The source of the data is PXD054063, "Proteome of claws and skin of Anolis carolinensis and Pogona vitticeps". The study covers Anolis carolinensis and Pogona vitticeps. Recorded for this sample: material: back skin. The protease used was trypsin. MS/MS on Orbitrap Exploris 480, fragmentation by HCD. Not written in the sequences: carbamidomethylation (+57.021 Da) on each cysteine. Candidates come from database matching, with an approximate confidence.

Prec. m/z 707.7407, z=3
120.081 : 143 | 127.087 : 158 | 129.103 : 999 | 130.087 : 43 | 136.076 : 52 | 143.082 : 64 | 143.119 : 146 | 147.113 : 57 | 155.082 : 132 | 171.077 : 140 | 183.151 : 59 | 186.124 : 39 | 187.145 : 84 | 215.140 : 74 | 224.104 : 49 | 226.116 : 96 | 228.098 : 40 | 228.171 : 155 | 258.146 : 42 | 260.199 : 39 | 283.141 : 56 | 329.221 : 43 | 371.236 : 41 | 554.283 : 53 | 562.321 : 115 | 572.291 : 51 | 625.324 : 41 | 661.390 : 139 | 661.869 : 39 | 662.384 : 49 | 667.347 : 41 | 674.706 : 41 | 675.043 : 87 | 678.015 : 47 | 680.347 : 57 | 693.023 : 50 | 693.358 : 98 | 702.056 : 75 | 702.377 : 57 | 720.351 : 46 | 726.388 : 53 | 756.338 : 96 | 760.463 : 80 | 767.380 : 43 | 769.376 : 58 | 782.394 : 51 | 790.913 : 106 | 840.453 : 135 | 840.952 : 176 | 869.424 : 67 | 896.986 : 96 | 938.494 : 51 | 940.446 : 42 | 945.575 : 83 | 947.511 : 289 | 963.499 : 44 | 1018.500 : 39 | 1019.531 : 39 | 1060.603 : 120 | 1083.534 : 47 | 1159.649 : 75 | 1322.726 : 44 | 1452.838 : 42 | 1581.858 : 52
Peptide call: VKTIVEEYVDGKVVSSQIK (confidence 0.90)
Mods: none
Formula: C95H161N23O31
Bonds covered: 14 of 18
Precursor neutral mass: 2120.200 Da
Residues the ladder does not order: V1-K2, G11-K12, S15-Q17
Fragment ions: y1 at 147.113; y2 at 260.199; y5 at 562.321; y6 at 661.390; y7 at 760.463; y9 at 945.575; y10 at 1060.603; y11 at 1159.649; y12 at 1322.726; y12^2 at 661.869; y13^2 at 726.388; y14^2 at 790.913; y15^2 at 840.453; y16^2 at 896.986; y17^2 at 947.511; b2 at 228.171; b3 at 329.221; y1-H2O at 129.103; y1-NH3 at 130.087; y3-NH3 at 371.236; y14-NH3^2 at 782.394; y17-H2O^2 at 938.494; precursor-NH3^3 at 702.056; Y immonium at 136.076; y15^2 isotope at 840.952